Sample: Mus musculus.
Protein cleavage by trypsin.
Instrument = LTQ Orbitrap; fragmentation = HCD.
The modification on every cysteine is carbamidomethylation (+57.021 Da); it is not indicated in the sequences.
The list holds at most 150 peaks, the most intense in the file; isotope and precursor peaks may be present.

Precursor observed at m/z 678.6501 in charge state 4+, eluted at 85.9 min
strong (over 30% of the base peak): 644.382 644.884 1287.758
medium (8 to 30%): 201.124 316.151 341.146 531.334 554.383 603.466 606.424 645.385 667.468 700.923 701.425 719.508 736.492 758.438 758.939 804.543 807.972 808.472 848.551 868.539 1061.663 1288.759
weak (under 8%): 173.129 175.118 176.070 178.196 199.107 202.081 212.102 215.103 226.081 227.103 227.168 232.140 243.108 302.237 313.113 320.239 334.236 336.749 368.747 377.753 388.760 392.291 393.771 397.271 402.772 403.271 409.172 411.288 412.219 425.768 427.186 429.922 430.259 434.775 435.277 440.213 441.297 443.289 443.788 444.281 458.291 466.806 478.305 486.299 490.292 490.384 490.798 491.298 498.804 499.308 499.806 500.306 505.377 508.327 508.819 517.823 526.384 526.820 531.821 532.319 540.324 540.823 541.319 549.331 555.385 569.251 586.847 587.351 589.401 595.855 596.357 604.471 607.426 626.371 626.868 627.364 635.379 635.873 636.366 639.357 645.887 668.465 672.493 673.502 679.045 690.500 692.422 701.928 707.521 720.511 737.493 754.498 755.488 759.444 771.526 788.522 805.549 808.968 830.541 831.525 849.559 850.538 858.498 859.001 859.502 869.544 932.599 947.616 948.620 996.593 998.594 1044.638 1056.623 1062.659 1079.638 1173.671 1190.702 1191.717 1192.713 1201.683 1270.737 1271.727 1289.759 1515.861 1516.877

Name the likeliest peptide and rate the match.
(+32.06)-M(+15.99)K(+32.06)TILSNQTVDIPENVEITLK(+32.06)GR
Probability: 90%

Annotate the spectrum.
- int LS-CO, 173.129
- y1+, 175.118
- int PE-CO, 199.107
- int LS, 201.124
- int SN, 202.081
- int VD, 215.103
- int PE, 227.103
- y2+, 232.140
- int NQ, 243.108
- int TVD, 316.151
- b5++, 334.236
- int PEN, 341.146
- b6-H2O++, 368.747
- b6++, 377.753
- y3+, 392.291
- b7-H2O++, 425.768
- y11+++, 429.922
- y11+++ isotope, 430.259
- b7++, 434.775
- b7++ isotope, 435.277
- int PENV, 440.213
- b3+, 441.297
- b8-NH3++, 490.292
- b4-CH4SO+, 490.384
- b8-NH3++ isotope, 490.798
- b8-NH3++ 2nd isotope, 491.298
- b8++, 498.804
- b8++ isotope, 499.308
- y4+, 505.377
- a4+, 526.384
- y9++, 531.334
- b9-H2O++, 540.324
- b9-H2O++ isotope, 540.823
- b9++, 549.331
- b4+, 554.383
- b4+ isotope, 555.385
- y10-H2O++, 586.847
- y10-H2O++ isotope, 587.351
- y5-NH3+, 589.401
- y10++, 595.855
- y10++ isotope, 596.357
- b5-CH4SO+, 603.466
- b5-CH4SO+ isotope, 604.471
- y5+, 606.424
- y5+ isotope, 607.426
- y11-H2O++, 635.379
- y11-NH3++, 635.873
- y11++, 644.382
- y11++ isotope, 644.884
- y11++ 2nd isotope, 645.385
- y11++ 3rd isotope, 645.887
- b5+, 667.468
- b6-CH4SO+, 690.500
- y12++, 700.923
- y12++ isotope, 701.425
- y12++ 2nd isotope, 701.928
- y6+, 719.508
- y6+ isotope, 720.511
- b6-H2O+, 736.492
- b6-H2O+ isotope, 737.493
- b6+, 754.498
- y13++, 758.438
- y13++ isotope, 758.939
- y13++ 2nd isotope, 759.444
- b7-CH4SO+, 804.543
- b7-CH4SO+ isotope, 805.549
- y14++, 807.972
- y14++ isotope, 808.472
- y14++ 2nd isotope, 808.968
- y7-H2O+, 830.541
- y7-NH3+, 831.525
- y7+, 848.551
- y7+ isotope, 849.559
- b7-H2O+, 850.538
- y15++, 858.498
- y15++ isotope, 859.001
- y15++ 2nd isotope, 859.502
- b7+, 868.539
- b7+ isotope, 869.544
- b8-CH4SO+, 932.599
- y8+, 947.616
- y8+ isotope, 948.620
- b8+, 996.593
- y9-NH3+, 1044.638
- y9+, 1061.663
- y9+ isotope, 1062.659
- b9-H2O+, 1079.638
- y10-NH3+, 1173.671
- y10+, 1190.702
- y11-NH3+, 1270.737
- y11+, 1287.758
- y11+ isotope, 1288.759
- y11+ 2nd isotope, 1289.759
- y13+, 1515.861
- y13+ isotope, 1516.877

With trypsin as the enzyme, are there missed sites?
No missed sites.